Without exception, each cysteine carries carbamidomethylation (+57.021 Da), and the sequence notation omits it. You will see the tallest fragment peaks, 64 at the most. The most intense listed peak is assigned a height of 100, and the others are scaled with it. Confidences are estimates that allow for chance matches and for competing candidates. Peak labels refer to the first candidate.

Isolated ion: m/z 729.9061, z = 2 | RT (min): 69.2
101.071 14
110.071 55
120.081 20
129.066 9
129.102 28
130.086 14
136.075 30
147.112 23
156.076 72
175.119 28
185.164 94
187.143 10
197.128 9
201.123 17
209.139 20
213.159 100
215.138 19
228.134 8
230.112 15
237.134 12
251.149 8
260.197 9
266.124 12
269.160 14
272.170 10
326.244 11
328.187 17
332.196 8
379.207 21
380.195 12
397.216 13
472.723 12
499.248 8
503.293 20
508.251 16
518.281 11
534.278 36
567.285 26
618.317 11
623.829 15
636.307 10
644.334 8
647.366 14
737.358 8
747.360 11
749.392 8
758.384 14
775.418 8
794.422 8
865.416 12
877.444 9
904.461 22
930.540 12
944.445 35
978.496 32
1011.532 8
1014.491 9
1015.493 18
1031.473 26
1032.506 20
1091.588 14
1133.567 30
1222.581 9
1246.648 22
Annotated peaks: 156.08 -> y1; 269.16 -> y2; 397.22 -> y3; 534.28 -> y4; 647.37 -> y5; 775.42 -> y6; 904.46 -> y7; 1133.57 -> y9; 567.29 -> y9++; 1246.65 -> y10; 623.83 -> y10++; 213.16 -> b2; 326.24 -> b3; 251.15 -> y2-H2O; 379.21 -> y3-H2O; 380.20 -> y3-NH3; 1015.49 -> y8-NH3; 508.25 -> y8-NH3++; 185.16 -> a2; 187.14 -> LT-CO internal; 197.13 -> LT-H2O internal; 215.14 -> LT internal; 230.11 -> TQ internal; 266.12 -> HQ internal; 499.25 -> QEQL internal; 101.07 -> imm. Q; 110.07 -> imm. H
Plausible peptides:
1) LVLTQEQLHQLH | 0.99
Molecular formula: C65H107N19O19
Calculated mass: 1457.7991 Da
Precursor error: -1.0 ppm
Intensity explained: 55%
Bonds covered: 9 of 11
Source protein: Dynactin subunit 1 (Dctn1, O08788)
Protein positions: 1265-1276
Observed mass: 1457.798 Da
Specificity: one end was not made by the enzyme
Residues the ladder does not order: L1-V2, T4-Q5

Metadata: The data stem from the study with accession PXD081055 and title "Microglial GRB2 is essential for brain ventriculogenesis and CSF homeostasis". Sampled organism(s): Mus musculus. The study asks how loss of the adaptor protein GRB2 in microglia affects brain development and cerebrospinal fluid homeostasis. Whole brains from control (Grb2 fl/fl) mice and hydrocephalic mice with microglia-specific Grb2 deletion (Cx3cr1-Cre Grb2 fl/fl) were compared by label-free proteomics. Conditions of this sample: material: whole brain; genotype: wild type (Grb2 fl/fl control). The peptides come from proteins digested with trypsin. Recorded with HCD fragmentation (instrument: Q Exactive Plus).